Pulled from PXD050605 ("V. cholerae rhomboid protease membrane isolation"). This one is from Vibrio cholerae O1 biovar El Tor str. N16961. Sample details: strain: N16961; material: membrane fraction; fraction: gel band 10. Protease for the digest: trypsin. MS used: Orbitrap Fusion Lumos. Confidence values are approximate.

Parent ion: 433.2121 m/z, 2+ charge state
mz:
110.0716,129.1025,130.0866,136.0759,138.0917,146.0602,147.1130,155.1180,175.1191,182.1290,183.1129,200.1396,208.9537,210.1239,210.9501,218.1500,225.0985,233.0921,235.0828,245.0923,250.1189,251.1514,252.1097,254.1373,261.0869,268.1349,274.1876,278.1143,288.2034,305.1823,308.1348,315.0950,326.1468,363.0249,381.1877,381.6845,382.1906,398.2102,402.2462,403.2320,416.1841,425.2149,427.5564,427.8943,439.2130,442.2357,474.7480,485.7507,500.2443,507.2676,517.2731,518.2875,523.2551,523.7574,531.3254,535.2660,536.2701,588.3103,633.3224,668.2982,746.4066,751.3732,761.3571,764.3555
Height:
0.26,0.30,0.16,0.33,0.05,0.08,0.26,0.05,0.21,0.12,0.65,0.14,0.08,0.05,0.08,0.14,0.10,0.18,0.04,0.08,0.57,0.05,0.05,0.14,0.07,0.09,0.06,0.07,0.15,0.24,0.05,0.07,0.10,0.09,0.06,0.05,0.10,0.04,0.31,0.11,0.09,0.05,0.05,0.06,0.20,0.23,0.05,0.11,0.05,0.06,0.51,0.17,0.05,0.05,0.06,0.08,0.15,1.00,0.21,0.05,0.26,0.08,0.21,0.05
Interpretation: NYADQVR - 99%
PTMs: none | Chemical formula: C36H56N12O13 | Precursor mass error: +0.8 ppm | Matched intensity: 34% | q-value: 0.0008 | Source protein: Pyruvate dehydrogenase E1 component (VC_2414, Q9KPF4) | Residues: 806-812 | Residues whose order the peaks leave open: none
Peak labels:
y1 175.1191
y2 274.1876
y3 402.2462
y4 517.2731
y5 588.3103
y6 751.3732
b2 278.1143
y4-17 500.2443
b2-17 261.0869
a2 250.1189
imm. Y 136.0759